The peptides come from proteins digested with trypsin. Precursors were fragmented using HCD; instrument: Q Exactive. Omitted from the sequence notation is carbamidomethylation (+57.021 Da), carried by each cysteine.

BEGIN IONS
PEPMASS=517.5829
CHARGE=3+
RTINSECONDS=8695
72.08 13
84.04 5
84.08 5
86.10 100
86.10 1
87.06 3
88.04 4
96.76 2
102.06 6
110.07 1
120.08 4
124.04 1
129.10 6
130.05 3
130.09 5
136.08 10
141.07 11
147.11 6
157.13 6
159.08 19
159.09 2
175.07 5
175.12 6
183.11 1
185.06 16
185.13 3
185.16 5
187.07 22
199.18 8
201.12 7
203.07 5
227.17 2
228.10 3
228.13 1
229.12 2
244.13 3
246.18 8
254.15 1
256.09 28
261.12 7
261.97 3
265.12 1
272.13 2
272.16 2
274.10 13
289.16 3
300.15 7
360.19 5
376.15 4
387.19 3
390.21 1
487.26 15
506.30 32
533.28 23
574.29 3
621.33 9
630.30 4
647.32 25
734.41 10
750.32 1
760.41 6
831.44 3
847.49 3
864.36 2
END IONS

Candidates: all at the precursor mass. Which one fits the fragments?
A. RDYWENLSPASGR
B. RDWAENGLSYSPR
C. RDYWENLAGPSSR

A
b and y ions that find a matching peak: 8 for A, 3 for B and 5 for C.

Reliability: 0.99
Ions assigned: 86.10 is imm(L/I) | 487.26 is y5 | 136.08 is imm(Y) | 175.12 is y1 | 102.06 is imm(E) | 84.04 is imm(E-18) | 88.04 is imm(D) | 87.06 is imm(N) | 244.13 is y5^2 | 574.29 is y6 | 272.13 is b2 | 864.36 is b6 | 159.09 is imm(W) | 390.21 is y4 | 750.32 is b5
Probable co-eluting peptide: DSAINPFNR (2+), giving 203.07 is b2 | 274.10 is b3 | 289.16 is y2 | 387.19 is b4 | 533.28 is y4 | 647.32 is y5 | 760.41 is y6 | 831.44 is y7